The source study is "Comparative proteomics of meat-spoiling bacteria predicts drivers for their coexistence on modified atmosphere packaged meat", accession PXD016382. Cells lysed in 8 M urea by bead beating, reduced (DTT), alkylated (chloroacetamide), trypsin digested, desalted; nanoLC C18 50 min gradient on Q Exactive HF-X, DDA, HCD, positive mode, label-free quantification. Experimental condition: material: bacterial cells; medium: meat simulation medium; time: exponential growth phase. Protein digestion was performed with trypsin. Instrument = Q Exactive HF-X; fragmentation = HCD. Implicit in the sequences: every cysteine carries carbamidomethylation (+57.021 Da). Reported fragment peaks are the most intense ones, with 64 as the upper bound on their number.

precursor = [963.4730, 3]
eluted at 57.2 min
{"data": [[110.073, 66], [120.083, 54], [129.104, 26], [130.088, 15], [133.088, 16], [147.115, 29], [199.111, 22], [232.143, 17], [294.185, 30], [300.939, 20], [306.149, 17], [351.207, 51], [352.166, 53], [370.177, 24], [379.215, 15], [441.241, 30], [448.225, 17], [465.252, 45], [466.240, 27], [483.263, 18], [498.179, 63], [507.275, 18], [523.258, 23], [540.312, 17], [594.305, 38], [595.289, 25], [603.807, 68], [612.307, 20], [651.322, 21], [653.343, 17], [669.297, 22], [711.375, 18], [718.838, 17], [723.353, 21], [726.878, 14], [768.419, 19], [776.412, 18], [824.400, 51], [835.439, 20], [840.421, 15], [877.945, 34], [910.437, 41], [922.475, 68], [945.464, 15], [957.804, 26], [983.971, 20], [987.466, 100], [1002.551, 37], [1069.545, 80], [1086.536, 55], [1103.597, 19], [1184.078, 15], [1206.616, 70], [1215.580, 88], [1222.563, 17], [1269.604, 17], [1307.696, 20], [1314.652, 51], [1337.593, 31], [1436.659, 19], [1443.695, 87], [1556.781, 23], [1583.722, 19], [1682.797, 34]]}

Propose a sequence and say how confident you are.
{"GFGFIERENGDDVFVHFSAIQGDGFK": "99%"}

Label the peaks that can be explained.
1069.545 = y10, 1206.616 = y11, 922.475 = y9, 603.807 = y11²⁺, 110.073 = imm. H, 120.083 = imm. F, 351.207 = y3, 465.252 = int. FGFI, 910.437 = b16²⁺, 1682.797 = b15, 1337.593 = b12, 294.185 = y2, 147.115 = y1, 466.240 = y4, 129.104 = y1-H2O, 957.804 = p-NH3³⁺, 595.289 = y11-NH3²⁺, 523.258 = y5, 669.297 = b12²⁺, 651.322 = b6, 835.439 = y8, 983.971 = b17²⁺, 1436.659 = b13, 1583.722 = b14, 776.412 = y14²⁺, 718.838 = b13²⁺, 448.225 = y4-H2O, 1222.563 = b11, 306.149 = int. FSA, 653.343 = y12²⁺, 1269.604 = b23²⁺, 130.088 = y1-NH3, 1184.078 = y21²⁺, 726.878 = y13²⁺
Probably co-isolated: GNPTIEVEVYTESGAFGR [z=2] - 232.143 = y2, 370.177 = b4, 379.215 = y3, 483.263 = b5, 507.275 = y5, 594.305 = y6, 612.307 = b6, 711.375 = b7, 723.353 = y7, 824.400 = y8, 840.421 = b8, 987.466 = y9, 1086.536 = y10, 1215.580 = y11, 1314.652 = y12, 1443.695 = y13, 1556.781 = y14